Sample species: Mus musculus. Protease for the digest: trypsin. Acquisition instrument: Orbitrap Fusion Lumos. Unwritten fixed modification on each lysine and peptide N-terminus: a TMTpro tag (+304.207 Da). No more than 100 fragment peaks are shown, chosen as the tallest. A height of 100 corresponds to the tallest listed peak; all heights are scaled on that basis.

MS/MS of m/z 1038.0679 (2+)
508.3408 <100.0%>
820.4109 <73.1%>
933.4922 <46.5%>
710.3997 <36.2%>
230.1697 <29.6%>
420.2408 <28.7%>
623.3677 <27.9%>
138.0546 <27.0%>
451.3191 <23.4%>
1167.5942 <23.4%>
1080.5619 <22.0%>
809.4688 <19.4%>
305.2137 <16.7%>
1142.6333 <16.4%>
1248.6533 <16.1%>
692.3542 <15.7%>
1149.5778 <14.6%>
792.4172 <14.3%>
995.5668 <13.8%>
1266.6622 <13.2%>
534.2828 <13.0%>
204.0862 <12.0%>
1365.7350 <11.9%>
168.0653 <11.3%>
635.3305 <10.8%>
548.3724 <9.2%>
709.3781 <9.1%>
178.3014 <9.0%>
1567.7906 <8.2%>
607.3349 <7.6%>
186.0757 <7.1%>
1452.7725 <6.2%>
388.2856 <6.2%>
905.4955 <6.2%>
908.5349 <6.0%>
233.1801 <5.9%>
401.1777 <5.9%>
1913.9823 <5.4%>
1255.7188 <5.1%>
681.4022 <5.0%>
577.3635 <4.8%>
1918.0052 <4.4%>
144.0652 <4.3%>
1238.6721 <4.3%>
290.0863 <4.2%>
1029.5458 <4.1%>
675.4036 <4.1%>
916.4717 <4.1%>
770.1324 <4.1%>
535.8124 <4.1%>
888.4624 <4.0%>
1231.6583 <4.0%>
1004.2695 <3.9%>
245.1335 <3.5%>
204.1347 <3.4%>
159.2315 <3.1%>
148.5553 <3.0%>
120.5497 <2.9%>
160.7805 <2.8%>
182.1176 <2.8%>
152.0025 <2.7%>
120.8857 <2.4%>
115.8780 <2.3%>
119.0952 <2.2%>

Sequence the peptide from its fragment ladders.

Precursor m/z = 1038.0679, charge = 2+, neutral mass = 2074.121 Da.

Stepping through the y ions from the C-terminus, beginning from water plus a proton (19.018):
y1 451.3191: +432.3013 = K(+304.21)
y2 508.3408: +57.0217 = G
y3 623.3677: +115.0269 = a gap consistent with D
y4 710.3997: +87.0320 = S
y5 809.4688: +99.0691 = V
y6 908.5349: +99.0661 = V
y7 995.5668: +87.0319 = S
y8 1142.6333: +147.0665 = F
y9 1255.7188: +113.0855 = L/I
From the final y ion to the whole peptide (MH+): 819.41 = a gap that this step does not resolve

Take a proton (1.007) as the start and read the b series from the N-terminus:
b1 420.2408: +419.2335 = D with the terminal +304.21
b2 534.2828: +114.0420 = N
b3 635.3305: +101.0477 = T
b4 692.3542: +57.0237 = G
b5 820.4109: +128.0567 = Q
b6 933.4922: +113.0813 = L/I
b7 1080.5619: +147.0697 = F
b8 1167.5942: +87.0323 = S
b9 1266.6622: +99.0680 = V
b10 1365.7350: +99.0728 = V
b11 1452.7725: +87.0375 = S
b12 1567.7906: +115.0181 = a gap consistent with D
Spacing between the final b ion and MH+ minus water: 489.33 = tentatively G + K(+304.21), order unknown

Together the steps give DNTGQLFSVVS<gap 115.0181>GK, with each open stretch written as its mass. I and L are not distinguished.

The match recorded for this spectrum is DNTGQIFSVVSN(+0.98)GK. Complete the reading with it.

N(+0.98) weighs 115.027, for the gap of 115.0181.
Whole peptide: calculated 2074.119 Da, measured 2074.121.

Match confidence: almost certain
Peak assignments: 305.21 intact tag; 401.18 int(NTGQ); 420.24 b1; 451.32 y1; 508.34 y2; 534.28 b2; 607.33 a3; 623.37 y3; 635.33 b3; 692.35 b4; 710.40 y4; 792.42 a5; 809.47 y5; 820.41 b5; 905.50 a6; 908.53 y6; 916.47 b6-17; 933.49 b6; 995.57 y7; 1029.55 p-17(2+); 1080.56 b7; 1142.63 y8; 1149.58 b8-18; 1167.59 b8; 1238.67 a9; 1248.65 b9-18; 1255.72 y9; 1266.66 b9; 1365.74 b10; 1452.77 b11; 1567.79 b12